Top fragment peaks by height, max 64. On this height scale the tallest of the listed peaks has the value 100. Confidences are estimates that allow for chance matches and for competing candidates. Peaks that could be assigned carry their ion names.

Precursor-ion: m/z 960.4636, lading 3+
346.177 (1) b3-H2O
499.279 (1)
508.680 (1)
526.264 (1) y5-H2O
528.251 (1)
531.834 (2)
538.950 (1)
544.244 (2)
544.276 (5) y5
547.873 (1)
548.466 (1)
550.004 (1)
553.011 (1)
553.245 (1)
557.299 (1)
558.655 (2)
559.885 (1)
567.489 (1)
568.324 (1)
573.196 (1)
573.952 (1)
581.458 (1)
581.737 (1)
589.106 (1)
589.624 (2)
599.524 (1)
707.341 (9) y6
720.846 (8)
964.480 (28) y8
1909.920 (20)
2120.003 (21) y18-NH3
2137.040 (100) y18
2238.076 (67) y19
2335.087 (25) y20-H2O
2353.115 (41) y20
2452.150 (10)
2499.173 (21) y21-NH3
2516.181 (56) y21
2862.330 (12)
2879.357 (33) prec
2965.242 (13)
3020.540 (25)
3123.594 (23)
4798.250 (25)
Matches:
1. YSIYDTPESINNQFKDKEYPGNEK (90%)
PTMs: none
Chemical formula: C128H187N31O45
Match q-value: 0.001
Source protein: Lipoprotein (CD630_14860, Q18C05)

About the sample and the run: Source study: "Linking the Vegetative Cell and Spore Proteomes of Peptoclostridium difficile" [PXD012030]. organism=Clostridioides difficile 630. Sample conditions: strain: 630; method: 15N metabolic labelling; ZIC-HILIC fractionation; nanoLC FT-ICR MS/MS. Proteins were proteolysed with trypsin.